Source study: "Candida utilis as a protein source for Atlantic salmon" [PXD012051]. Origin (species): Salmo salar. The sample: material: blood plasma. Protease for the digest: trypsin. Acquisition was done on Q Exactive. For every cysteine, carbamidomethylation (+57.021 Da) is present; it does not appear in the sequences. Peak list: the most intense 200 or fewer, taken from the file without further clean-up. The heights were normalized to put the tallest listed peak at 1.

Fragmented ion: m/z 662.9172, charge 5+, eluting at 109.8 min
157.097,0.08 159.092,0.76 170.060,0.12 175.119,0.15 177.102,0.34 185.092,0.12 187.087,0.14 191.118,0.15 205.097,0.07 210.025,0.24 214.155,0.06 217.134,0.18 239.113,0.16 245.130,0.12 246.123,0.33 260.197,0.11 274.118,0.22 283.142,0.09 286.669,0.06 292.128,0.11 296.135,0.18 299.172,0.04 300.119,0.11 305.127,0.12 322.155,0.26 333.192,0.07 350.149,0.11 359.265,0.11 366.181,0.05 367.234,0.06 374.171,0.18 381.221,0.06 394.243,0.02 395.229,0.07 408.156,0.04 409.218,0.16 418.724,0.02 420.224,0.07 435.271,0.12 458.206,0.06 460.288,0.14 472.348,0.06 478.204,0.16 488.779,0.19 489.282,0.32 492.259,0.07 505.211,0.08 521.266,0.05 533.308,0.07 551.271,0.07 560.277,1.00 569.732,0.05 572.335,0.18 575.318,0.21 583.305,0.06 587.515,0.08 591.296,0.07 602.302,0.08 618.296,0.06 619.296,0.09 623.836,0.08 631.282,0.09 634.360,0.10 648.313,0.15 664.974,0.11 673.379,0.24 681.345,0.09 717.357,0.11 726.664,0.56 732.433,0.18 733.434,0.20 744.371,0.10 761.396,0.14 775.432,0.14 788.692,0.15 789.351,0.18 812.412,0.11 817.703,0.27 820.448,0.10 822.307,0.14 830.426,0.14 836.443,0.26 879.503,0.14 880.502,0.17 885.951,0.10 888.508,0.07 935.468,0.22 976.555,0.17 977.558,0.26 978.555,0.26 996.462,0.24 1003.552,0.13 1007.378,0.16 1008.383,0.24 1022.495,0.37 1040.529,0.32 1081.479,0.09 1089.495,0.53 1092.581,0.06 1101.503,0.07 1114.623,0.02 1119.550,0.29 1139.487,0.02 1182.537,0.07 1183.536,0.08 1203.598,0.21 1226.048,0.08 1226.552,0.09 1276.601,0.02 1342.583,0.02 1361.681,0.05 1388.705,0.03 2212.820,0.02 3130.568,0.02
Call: WYQIGIVSWGEGCDRDGKYGFYTHLFR
Estimated probability: 99%
Modifications: only the fixed ones | Formula: C154H212N40O41S | Monoisotopic mass: 3309.5454 Da | Precursor error: +1.3 ppm | Intensity explained: 34% | Bonds covered: 19 of 26 | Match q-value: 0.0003 | Precursor neutral mass: 3309.550 Da | Order taken from the database: W1-Y2, G10-E11, G12-D14, R15-D16, G17-K18, L25-F26
What each peak is: [(159.092, "imm W"), (175.119, "y1"), (286.669, "y4++"), (299.172, "internal QIG"), (322.155, "a2"), (350.149, "b2"), (418.724, "y6++"), (435.271, "y3"), (478.204, "b3"), (492.259, "y7++"), (572.335, "y4"), (591.296, "b4"), (602.302, "y9++"), (631.282, "b5-NH3"), (648.313, "b5"), (673.379, "y5"), (726.664, "y18+++"), (744.371, "b6-NH3"), (761.396, "b6"), (788.692, "y19+++"), (817.703, "y20+++"), (830.426, "y13++"), (836.443, "y6"), (996.462, "y16++"), (1040.529, "y8"), (1089.495, "y18++"), (1182.537, "y19++"), (1203.598, "y9"), (1226.048, "y20++"), (1226.552, "y20++ isotope"), (1388.705, "y11")]
Further peaks fit a co-eluting peptide: AFFYVDDKDLTVDITAR, 3+, precursor 663.67. Ions: b3 366.181, y4 460.288, y5 575.318, y7 775.432